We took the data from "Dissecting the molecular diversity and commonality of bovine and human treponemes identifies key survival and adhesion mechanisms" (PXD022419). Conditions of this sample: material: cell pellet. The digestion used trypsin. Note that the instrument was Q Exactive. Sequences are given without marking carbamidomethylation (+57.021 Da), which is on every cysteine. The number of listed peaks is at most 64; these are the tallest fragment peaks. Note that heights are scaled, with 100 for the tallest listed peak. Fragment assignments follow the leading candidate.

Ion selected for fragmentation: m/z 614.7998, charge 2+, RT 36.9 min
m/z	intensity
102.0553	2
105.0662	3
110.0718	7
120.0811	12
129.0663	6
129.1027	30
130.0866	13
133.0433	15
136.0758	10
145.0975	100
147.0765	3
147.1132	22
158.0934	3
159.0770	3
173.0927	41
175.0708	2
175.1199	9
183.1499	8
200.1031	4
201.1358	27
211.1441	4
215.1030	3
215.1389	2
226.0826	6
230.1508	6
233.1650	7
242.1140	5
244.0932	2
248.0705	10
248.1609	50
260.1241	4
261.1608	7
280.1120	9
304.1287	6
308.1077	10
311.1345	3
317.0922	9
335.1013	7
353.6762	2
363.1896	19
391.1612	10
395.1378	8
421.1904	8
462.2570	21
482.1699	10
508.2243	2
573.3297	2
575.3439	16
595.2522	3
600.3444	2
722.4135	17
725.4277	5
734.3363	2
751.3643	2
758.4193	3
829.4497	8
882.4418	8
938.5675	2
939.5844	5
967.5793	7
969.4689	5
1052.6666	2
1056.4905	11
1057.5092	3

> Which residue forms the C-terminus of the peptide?
K, that is, lysine.

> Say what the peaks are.
y_1+ +K: 147.1132
y_2+ +T: 248.1609
y_3+ +D: 363.1896
y_4+ +V: 462.2570
y_5+ +I: 575.3439
y_6+ +F: 722.4135
y_7+ +C: 882.4418
y_8+ +S: 969.4689
y_9+ +S: 1056.4905
b_2+ +TA: 173.0927
b_3+ +S: 260.1241
y_1-H2O+: 129.1027
y_1-NH3+: 130.0866
y_2-H2O+: 230.1508
b_3-H2O+: 242.1140
a_2+: 145.0975
SS-CO internal: 147.0765
AS internal: 159.0770
SS internal: 175.0708
VD internal: 215.1030
FI-CO internal: 233.1650
SC internal: 248.0705
FI internal: 261.1608
CF-CO internal: 280.1120
CF internal: 308.1077
SSC-H2O internal: 317.0922
SSC internal: 335.1013
SCF internal: 395.1378
CFI internal: 421.1904
SSCF internal: 482.1699
SCFI internal: 508.2243
Imm-F: 120.0811
Imm-C(cam): 133.0433

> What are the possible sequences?
TASSCFIVDTK (99%)

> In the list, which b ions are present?
b2 and b3.

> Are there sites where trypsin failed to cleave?
Zero.